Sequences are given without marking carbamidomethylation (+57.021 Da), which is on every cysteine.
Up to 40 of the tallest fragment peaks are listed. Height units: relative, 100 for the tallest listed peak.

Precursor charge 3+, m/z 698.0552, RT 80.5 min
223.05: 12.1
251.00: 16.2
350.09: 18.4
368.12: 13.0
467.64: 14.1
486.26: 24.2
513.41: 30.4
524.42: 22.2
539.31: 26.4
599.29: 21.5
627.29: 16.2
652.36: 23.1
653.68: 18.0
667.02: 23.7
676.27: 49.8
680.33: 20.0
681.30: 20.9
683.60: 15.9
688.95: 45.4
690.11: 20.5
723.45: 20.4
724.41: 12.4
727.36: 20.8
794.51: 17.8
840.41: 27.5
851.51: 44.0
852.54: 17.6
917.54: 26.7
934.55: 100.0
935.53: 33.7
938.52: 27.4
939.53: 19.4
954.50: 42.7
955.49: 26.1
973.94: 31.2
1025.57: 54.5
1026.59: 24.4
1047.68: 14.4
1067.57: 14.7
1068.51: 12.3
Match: AAREEGILGGISSGAAIHAALK - almost certain, 99%
Molecular formula: C90H154N28O29; Theoretical neutral mass: 2091.1437 Da; Precursor error: +0.1 ppm; Bonds covered: 11 of 21; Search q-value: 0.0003; Source protein: Cysteine synthase (HNR31_003544, A0A7W0BZF2); Protein's organism: Thermaerobacillus caldiproteolyticus
Ion assignments:
y5	539.31
y6	652.36
y7	723.45
y8	794.51
y9	851.51
y10	938.52
y11	1025.57
y11²⁺	513.41
y14²⁺	627.29
y15²⁺	683.60
b7	727.36
b8	840.41
b10	954.50
b11	1067.57
b21²⁺	973.94
b15-H2O²⁺	676.27
y7+i	724.41
y9+i	852.54
y10+i	939.53
b10+i	955.49
y11+i	1026.59
b11+i	1068.51

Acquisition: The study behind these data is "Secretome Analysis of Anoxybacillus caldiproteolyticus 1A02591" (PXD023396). The sample derives from Thermaerobacillus caldiproteolyticus. The digestion used trypsin. Acquired on LTQ Orbitrap Elite with CID. The fragment scans are low resolution (about ±0.5 m/z).